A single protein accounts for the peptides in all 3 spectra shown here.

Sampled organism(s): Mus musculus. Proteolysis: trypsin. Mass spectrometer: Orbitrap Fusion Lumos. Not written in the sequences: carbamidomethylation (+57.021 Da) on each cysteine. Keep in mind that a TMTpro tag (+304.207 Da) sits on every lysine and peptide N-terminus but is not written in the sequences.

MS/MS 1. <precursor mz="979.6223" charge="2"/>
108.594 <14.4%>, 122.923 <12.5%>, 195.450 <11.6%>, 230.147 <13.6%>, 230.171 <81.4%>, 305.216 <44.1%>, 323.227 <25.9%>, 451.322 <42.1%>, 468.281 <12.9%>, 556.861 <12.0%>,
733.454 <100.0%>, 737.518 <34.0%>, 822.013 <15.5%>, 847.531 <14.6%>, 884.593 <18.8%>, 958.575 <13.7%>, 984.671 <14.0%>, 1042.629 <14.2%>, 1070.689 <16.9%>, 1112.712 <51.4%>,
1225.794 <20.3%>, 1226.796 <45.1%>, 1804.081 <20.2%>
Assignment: KFVEIPGQK
Est. probability: 99%
Assignments: 733.454 = y4, 1112.712 = b4, 305.216 = whole tag, 451.322 = y1, 737.518 = b1, 1225.794 = b5, 884.593 = b2, 958.575 = y6-NH3, 556.861 = b4(2+)

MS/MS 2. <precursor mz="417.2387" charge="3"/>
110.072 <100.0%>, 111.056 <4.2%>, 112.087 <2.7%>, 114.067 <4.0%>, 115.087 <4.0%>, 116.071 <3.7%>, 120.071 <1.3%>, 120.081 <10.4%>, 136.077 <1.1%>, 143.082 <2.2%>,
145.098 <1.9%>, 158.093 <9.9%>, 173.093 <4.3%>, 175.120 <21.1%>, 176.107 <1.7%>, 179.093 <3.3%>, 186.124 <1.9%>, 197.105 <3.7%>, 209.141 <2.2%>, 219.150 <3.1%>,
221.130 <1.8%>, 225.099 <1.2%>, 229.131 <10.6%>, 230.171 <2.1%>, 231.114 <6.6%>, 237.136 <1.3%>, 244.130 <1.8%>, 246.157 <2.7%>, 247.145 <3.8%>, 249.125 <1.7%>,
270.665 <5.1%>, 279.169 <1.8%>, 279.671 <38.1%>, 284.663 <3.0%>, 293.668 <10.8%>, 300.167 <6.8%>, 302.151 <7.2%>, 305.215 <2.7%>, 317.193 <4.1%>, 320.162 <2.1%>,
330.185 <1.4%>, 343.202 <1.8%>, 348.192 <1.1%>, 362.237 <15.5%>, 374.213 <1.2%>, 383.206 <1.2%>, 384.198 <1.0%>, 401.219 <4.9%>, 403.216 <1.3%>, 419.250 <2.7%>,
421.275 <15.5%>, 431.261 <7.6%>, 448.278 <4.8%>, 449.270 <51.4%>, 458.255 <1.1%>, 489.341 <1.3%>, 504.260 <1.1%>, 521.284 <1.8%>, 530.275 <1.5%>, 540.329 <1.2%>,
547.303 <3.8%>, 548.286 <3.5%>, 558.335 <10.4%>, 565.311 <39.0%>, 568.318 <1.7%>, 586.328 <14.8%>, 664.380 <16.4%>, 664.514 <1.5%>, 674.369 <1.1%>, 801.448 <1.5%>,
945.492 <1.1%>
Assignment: GSHVFTAAR
Est. probability: 99%
Assignments: 110.072 = imm(H), 449.270 = b2, 565.311 = y5, 175.120 = y1, 664.380 = y6, 421.275 = a2, 362.237 = b1, 586.328 = b3, 293.668 = b3(2+), 229.131 = y2-NH3, 558.335 = a3, 120.081 = imm(F), 158.093 = y1-NH3, 431.261 = b2-H2O, 302.151 = int FTA-H2O, 300.167 = y3-NH3, 231.114 = int FT-H2O, 401.219 = y7(2+), 173.093 = int TA, 317.193 = y3, 115.087 = int AA-CO, 247.145 = int VF, 547.303 = y5-H2O, 197.105 = int SH-CO, 548.286 = y5-NH3, 219.150 = int VF-CO, 284.663 = b3-H2O(2+), 246.157 = y2, 112.087 = imm(R-NH3), 305.215 = whole tag, 209.141 = int HV-CO, 143.082 = int AA, 320.162 = int FTA, 145.098 = int TA-CO, 343.202 = b4(2+), 244.130 = int TAA, 221.130 = int FT-CO, 568.318 = b3-H2O, 249.125 = int FT, 330.185 = int VFT-H2O, 237.136 = int HV, 225.099 = int SH, 348.192 = int VFT, 458.255 = b6-H2O(2+)

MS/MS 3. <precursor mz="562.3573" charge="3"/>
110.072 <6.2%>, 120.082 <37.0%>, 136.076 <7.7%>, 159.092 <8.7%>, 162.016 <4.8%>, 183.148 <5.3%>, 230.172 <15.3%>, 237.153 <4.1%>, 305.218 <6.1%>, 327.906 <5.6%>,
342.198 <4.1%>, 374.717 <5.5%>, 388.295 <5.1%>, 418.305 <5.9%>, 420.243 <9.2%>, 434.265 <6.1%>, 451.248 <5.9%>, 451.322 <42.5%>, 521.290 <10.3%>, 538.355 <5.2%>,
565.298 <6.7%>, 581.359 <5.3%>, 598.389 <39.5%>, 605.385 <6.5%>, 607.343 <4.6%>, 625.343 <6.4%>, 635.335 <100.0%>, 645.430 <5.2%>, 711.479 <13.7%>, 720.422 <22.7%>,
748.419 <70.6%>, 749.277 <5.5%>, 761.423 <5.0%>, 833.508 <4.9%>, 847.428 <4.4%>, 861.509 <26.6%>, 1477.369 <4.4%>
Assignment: DTNLLILFK
Est. probability: 99%
Assignments: 635.335 = b3, 748.419 = b4, 451.322 = y1, 598.389 = y2, 120.082 = imm(F), 861.509 = b5, 720.422 = a4, 711.479 = y3, 521.290 = b2, 420.243 = b1, 305.218 = whole tag, 581.359 = y2-NH3, 833.508 = a5, 607.343 = a3

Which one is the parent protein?
Lupus La protein homolog (Ssb, P32067).

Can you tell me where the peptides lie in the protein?
KFVEIPGQK (166-174), DTNLLILFK (177-185), GSHVFTAAR (341-349).

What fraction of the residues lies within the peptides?
The sequence coverage is 27 of 415 residues, equal to 7%.